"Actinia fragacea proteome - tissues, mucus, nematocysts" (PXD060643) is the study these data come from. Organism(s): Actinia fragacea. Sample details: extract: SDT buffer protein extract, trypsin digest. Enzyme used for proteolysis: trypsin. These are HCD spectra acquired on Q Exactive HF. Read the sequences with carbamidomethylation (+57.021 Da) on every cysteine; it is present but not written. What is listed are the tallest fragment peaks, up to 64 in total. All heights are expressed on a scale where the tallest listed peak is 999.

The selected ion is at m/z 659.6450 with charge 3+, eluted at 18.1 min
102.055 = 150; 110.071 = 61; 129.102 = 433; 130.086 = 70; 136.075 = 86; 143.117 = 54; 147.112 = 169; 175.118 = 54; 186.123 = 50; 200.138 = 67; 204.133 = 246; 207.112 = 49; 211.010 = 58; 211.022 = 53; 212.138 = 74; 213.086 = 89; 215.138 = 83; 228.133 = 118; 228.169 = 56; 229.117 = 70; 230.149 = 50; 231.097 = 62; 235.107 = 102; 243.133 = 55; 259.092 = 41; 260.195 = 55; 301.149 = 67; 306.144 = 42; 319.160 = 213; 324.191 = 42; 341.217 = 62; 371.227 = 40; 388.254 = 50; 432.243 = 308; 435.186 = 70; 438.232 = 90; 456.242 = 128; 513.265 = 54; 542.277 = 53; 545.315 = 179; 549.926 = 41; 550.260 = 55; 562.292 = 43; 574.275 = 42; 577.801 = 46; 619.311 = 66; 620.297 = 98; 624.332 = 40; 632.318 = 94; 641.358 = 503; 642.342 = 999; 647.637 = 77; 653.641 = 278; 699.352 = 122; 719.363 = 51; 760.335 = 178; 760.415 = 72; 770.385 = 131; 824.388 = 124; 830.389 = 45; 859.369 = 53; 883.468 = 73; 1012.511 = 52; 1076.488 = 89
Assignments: 147.112 is y1 +K, 260.195 is y2 +L, 388.254 is y3 +Q, 632.318 is y5 +ED, 760.415 is y6 +K, 574.275 is y9^2 +EEE, 760.335 is y13^2, 824.388 is y14^2 +K, 549.926 is y14^3, 231.097 is b2 +ET, 830.389 is b8, 859.369 is b15^2, 129.102 is y1-18, 130.086 is y1-17, 371.227 is y3-17, 213.086 is b2-18, 102.055 is a1, 653.641 is precursor-18^3, 301.149 is internal-KGD, 550.260 is y14^3 M+1
Sequences that fit:
  ETVKGDAEEEEKEDQLK - 0.99
Formula: C81H133N21O36
Cleavages seen: 9 of 16
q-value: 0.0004
Protein match: Translocon-associated protein subunit alpha (LOC116305411, A0A6P8IVP0)
Location: 82-98
Precursor neutral mass: 1975.913 Da
Order not fixed by the main ion series: E1-T2, G5-E8, E13-D14